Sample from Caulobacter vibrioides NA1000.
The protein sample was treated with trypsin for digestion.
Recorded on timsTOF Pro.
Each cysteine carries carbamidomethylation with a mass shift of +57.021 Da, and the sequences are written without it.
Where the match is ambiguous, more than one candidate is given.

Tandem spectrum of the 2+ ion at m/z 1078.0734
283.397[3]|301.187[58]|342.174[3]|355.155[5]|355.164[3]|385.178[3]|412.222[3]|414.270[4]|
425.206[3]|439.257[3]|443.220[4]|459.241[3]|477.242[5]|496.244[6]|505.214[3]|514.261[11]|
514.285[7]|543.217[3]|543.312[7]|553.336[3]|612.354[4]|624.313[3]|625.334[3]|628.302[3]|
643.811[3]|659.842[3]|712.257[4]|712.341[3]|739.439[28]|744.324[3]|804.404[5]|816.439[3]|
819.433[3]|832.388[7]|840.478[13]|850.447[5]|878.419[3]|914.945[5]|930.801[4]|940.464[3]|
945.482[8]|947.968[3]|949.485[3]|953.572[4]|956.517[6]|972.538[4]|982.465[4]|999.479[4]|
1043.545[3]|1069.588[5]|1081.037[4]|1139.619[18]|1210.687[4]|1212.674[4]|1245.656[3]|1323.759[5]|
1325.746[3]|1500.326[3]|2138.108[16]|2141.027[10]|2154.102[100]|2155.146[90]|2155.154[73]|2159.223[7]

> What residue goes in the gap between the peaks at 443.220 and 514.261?
Gap of 71.041 observed, consistent with residue mass 71.037 for alanine (A).

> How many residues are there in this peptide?
It has 22 residues.

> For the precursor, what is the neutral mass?
Neutral mass = 2 × (m/z − 1.00728) = 2154.132 Da.

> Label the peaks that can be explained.
  301.187 y3 +PGK
  414.270 y4 +I
  543.312 y5 +E
  739.439 y7 +PV
  840.478 y8 +T
  953.572 y9 +I
  1139.619 y11 +GE
  1210.687 y12 +A
  1323.759 y13 +L
  956.517 y19^2
  443.220 b5
  514.261 b6 +A
  628.302 b7 +N
  832.388 b9 +GF
  945.482 b10 +L
  425.206 b5-18
  496.244 b6-18
  999.479 b11-17
  2155.146 precursor
  342.174 int(AAAQ)
  439.257 int(PVEI)

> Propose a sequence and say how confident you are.
TAAAQANGFLAGEITPVEIPGK
Estimated confidence: very high

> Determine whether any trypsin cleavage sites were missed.
None were missed.